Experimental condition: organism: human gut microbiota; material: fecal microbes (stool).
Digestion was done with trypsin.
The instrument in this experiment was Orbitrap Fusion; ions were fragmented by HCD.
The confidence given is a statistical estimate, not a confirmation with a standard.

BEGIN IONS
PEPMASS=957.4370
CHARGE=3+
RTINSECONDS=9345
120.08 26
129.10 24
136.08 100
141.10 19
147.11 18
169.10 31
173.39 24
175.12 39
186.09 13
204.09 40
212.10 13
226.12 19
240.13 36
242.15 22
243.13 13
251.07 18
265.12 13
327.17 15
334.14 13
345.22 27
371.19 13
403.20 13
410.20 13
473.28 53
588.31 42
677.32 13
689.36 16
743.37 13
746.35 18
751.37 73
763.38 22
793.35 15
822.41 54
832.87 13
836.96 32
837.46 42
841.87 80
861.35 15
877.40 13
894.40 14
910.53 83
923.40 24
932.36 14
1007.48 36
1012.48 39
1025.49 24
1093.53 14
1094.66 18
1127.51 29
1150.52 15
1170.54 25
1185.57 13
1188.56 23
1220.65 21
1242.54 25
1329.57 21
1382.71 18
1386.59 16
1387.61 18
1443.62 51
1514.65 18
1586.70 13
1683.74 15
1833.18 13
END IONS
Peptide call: YTYGPGATTIYPAAGGSDDW(kyn)AYDQGIR
ID confidence: 0.90
Modified residues: oxidation to kynurenine on W20; Mass error: +2.1 ppm; Explained intensity: 62%; Bond coverage: 17 of 26; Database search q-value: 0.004; Residues the ladder does not order: Y1-T2, Y3-I10, G25-I26
Peak identities: imm Y = 136.08; internal PA-28 = 141.10; internal PA = 169.10; y1 = 175.12; internal QG = 186.09; internal GPG = 212.10; internal PGA = 226.12; internal PAA = 240.13; b2 = 265.12; internal PGAT = 327.17; y3 = 345.22; y7-17(2+) = 403.20; y4 = 473.28; y5 = 588.31; y6 = 751.37; y15(2+) = 793.35; y7 = 822.41; y16-18(2+) = 832.87; y16(2+) = 841.87; b9-18 = 894.40; y17(2+) = 923.40; b10-18 = 1007.48; y8 = 1012.48; b10 = 1025.49; y9 = 1127.51; b11-18 = 1170.54; b11 = 1188.56; y10 = 1242.54; y11 = 1329.57; y12 = 1386.59; y12+i = 1387.61; y13 = 1443.62; y14 = 1514.65